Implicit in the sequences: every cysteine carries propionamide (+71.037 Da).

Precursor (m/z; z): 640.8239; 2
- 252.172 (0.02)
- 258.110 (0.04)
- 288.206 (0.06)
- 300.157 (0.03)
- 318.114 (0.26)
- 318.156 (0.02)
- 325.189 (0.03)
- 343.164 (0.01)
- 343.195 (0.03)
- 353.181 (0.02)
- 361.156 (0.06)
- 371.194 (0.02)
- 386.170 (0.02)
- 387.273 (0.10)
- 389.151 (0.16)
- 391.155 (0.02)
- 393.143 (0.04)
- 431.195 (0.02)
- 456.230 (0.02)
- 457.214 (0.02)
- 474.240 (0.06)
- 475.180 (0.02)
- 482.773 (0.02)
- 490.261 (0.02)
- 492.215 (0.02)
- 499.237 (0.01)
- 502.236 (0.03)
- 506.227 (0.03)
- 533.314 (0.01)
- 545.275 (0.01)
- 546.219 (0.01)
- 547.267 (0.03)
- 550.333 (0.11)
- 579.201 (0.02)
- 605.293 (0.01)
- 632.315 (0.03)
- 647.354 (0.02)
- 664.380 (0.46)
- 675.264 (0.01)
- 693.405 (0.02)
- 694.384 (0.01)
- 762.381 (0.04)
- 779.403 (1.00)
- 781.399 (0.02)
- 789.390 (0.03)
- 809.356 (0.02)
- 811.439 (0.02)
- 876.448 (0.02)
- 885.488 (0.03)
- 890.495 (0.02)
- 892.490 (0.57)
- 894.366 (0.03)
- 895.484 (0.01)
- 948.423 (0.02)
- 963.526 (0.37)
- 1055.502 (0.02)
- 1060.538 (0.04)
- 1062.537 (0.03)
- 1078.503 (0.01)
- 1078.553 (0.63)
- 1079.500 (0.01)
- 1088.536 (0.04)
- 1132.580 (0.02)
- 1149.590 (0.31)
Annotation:
779.403: y6
1078.553: y9
892.490: y7
664.380: y5
963.526: y8
1149.590: y10
318.114: b3
389.151: b4
550.333: y4
387.273: y3
361.156: a4
288.206: y2
474.240: a5
762.381: y6-NH3
258.110: int ADA
393.143: int DNY
1060.538: y9-H2O
632.315: parent-NH3^2
894.366: b8
300.157: int DAL
502.236: b5
506.227: int LDNY
371.194: int ADAL
647.354: y5-NH3
1132.580: y10-NH3
533.314: y4-NH3
343.164: int LDN
Likeliest peptide: MADALDNYVIR 99%
Monoisotopic mass: 1279.6231 Da | Explained intensity: 86% | Bond coverage: 9 of 10 | Source protein: Propionyl-CoA carboxylase alpha chain, mitochondrial (PCCA, P05165) | Organism: Homo sapiens | Order not fixed by the main ion series: I10-R11

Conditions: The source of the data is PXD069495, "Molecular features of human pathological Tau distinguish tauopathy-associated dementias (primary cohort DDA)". The sample material stems from Homo sapiens. Sample conditions: material: cerebral cortex; clinical group: Alzheimer disease; extract: sarkosyl-insoluble fraction. The enzyme used for digestion was trypsin. What were the spectra measured on? timsTOF Pro.